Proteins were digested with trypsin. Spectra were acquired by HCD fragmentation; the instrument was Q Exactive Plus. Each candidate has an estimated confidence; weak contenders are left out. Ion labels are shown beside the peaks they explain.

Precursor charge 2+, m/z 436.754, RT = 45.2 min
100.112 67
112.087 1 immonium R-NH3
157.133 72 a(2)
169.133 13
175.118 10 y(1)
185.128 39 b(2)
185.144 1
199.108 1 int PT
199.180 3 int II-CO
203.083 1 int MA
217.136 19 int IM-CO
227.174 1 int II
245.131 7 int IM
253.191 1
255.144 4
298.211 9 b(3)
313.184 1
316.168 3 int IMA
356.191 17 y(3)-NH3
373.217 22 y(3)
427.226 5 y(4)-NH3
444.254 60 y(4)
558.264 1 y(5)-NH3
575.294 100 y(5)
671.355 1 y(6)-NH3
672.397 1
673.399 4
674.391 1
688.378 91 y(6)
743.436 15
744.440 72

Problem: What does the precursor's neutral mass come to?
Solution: It is 871.493 Da, since (m/z − 1.00728) × 2 gives that value.

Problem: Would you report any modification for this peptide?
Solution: None.

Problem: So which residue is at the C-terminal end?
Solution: It is arginine (R).

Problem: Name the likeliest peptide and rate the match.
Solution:
1) AIIMAPTR (very strong, 99%)

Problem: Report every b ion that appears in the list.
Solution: b2 and b3.